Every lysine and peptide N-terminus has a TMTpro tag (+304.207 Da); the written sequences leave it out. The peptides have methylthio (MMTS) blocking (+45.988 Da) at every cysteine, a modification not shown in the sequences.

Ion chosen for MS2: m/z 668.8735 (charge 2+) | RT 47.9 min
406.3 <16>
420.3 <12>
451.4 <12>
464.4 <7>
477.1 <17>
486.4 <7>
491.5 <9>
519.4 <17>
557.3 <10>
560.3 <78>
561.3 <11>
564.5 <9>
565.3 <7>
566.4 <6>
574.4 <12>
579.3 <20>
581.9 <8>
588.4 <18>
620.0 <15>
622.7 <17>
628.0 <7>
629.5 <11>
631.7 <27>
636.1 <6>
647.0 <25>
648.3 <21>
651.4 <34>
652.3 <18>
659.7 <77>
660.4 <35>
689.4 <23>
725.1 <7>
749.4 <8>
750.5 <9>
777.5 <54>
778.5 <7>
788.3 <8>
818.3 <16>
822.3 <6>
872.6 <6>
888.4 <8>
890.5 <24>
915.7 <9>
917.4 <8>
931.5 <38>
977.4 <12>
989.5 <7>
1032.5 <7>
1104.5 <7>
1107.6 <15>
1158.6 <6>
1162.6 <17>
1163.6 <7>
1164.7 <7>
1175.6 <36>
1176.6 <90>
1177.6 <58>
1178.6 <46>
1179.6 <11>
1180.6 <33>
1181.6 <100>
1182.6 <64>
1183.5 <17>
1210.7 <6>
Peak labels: 406.3 b1, 491.5 a2, 519.4 b2, 560.3 y5, 561.3 y5 M+1, 648.3 b3, 659.7 p-18(2+), 689.4 y6, 749.4 a4, 777.5 b4, 778.5 b4 M+1, 818.3 y7, 872.6 b5-18, 890.5 b5, 931.5 y8, 977.4 b6, 1162.6 b8, 1163.6 b8 M+1
Best hit: TIEELSNAR
Estimated confidence: near certain
Elemental formula: C50[13C]7H98N14[15N]2O20
Bonds covered: 7 of 8
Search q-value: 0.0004
Protein: Thyroid receptor-interacting protein 11 (TRIP11, Q15643)
Organism: Homo sapiens
Neutral mass: 1335.732 Da

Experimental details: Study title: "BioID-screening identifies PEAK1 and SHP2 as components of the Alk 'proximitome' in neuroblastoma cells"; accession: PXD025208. The biological material was derived from Homo sapiens. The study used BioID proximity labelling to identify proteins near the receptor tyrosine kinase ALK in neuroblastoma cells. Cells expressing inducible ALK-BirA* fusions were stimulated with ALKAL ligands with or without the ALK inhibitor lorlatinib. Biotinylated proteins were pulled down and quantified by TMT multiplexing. Sample details: strain: neuroblastoma cell line expressing inducible ALK-BirA*; material: cells; extract: streptavidin pull-down of biotinylated proteins. The sample was digested using trypsin. The spectra come from Orbitrap Fusion Lumos, and fragmentation was by CID. Low-resolution MS/MS; allow 0.5 m/z on fragment masses.